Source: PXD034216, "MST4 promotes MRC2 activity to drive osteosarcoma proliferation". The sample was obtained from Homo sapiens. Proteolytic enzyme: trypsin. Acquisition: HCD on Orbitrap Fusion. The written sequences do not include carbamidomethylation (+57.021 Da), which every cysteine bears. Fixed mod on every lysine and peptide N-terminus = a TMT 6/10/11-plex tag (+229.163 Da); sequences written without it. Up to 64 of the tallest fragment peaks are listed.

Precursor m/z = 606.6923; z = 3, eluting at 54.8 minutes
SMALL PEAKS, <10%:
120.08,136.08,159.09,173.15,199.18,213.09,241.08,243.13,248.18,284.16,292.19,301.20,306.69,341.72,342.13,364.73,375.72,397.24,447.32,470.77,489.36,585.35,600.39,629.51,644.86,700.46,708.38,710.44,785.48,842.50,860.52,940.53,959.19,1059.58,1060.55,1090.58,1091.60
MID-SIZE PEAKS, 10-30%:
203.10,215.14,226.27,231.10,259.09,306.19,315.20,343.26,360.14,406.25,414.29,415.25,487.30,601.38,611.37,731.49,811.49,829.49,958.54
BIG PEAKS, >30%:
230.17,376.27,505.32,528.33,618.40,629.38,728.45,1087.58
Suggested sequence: LANTVTEEILEK (confidence 99%)
Modified residues: only the fixed ones; Molecular formula: C75[13C]8H142N16[15N]2O26; Explained intensity: 79%; Bond coverage: 11 of 11; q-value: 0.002; Source protein: Heterogeneous nuclear ribonucleoprotein Q (SYNCRIP, O60506); Location: 345-356; Species: Homo sapiens; Measured neutral mass: 1817.055 Da; Order taken from the database: none
Assigned peaks: y1 = 376.27 | y2 = 505.32 | y3 = 618.40 | y4 = 731.49 | y5 = 860.52 | b1 = 343.26 | b2 = 414.29 | b3 = 528.33 | b4 = 629.38 | b5 = 728.45 | b6 = 829.49 | b7 = 958.54 | b8 = 1087.58 | y2-H2O = 487.30 | y3-H2O = 600.39 | b4-H2O = 611.37 | b5-H2O = 710.44 | b6-H2O = 811.49 | b7-H2O = 940.53 | a4 = 601.38 | a5 = 700.46 | a8 = 1059.58 | TE-CO internal = 203.10 | TE-H2O internal = 213.09 | EI-CO internal = 215.14 | TE internal = 231.10 | EE-H2O internal = 241.08 | EI internal = 243.13 | EE internal = 259.09 | TEE-H2O internal = 342.13 | TEE internal = 360.14 | tag ion = 230.17